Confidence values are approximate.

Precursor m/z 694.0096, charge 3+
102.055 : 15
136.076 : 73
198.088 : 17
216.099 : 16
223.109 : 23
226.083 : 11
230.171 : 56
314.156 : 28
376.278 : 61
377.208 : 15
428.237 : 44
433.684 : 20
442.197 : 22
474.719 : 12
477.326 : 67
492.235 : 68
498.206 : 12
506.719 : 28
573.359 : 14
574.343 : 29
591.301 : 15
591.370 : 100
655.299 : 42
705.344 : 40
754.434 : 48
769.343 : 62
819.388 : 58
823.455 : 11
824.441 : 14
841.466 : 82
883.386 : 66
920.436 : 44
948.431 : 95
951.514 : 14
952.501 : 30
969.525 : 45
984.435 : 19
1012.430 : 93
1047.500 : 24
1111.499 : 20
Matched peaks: 376.278 -> y1 | 477.326 -> y2 | 591.370 -> y3 | 754.434 -> y4 | 841.466 -> y5 | 969.525 -> y6 | 377.208 -> b1 | 492.235 -> b2 | 655.299 -> b3 | 769.343 -> b4 | 883.386 -> b5 | 1012.430 -> b6 | 1111.499 -> b7 | 573.359 -> y3-18 | 574.343 -> y3-17 | 823.455 -> y5-18 | 824.441 -> y5-17 | 951.514 -> y6-18 | 952.501 -> y6-17 | 428.237 -> b2-64 | 591.301 -> b3-64 | 705.344 -> b4-64 | 819.388 -> b5-64 | 948.431 -> b6-64 | 1047.500 -> b7-64 | 984.435 -> a6 | 198.088 -> int QS-18 | 216.099 -> int QS | 102.055 -> E immonium | 136.076 -> Y immonium | 230.171 -> whole tag
Candidate: [TMT6plex]-M[Oxidation]DYNNEVQSYNTK[TMT6plex]
Chance of being right: 99%
Modified residues: a TMT 6/10/11-plex tag on the N-terminus, oxidation on M1 and a TMT 6/10/11-plex tag on K13 | Matched intensity: 87% | Bond coverage: 12 of 12 | Organism: Desulfitobacterium hafniense | Measured neutral mass: 2079.007 Da

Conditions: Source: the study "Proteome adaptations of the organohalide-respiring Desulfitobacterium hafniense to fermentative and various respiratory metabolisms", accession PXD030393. In terms of species, the sample is from Desulfitobacterium hafniense DCB-2. Experimental condition: strain: DCB-2; material: cells; extract: OFF-Gel peptide fraction; fraction: 01. Proteins were proteolysed with trypsin. Instrument: Orbitrap Fusion Lumos, HCD.